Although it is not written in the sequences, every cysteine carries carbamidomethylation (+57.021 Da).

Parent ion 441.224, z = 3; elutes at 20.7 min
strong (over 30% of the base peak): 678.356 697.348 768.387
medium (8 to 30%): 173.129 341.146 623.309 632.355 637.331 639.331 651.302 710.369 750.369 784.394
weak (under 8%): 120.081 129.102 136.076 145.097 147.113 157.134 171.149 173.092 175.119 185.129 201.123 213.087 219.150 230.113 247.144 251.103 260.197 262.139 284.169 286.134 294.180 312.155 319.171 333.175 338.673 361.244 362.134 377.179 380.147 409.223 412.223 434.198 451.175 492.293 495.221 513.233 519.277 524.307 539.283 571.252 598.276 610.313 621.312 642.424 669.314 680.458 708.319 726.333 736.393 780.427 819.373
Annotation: 129.102 (y1-H2O); 136.076 (Imm-Y); 145.097 (a2); 147.113 (y1); 173.092 (b2); 260.197 (y2); 361.244 (y3); 495.221 (b5-H2O); 513.233 (b5); 524.307 (y4); 639.331 (y5); 710.369 (y6)
Proposed peptide: ATPDQVADYTLK (0.90)
Mods: none; Molecular formula: C58H92N14O21; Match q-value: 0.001; Observed mass: 1320.650 Da

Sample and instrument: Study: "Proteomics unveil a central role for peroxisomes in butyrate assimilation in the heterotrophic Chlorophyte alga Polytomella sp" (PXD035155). This sample is of Polytomella sp. SAG 198.80 origin. The sample: strain: SAG 198.80; material: cells; medium: HBP medium with butyrate (1 gC/L); time: exponential growth phase. For digestion, trypsin was used. Spectrometer: Q Exactive HF.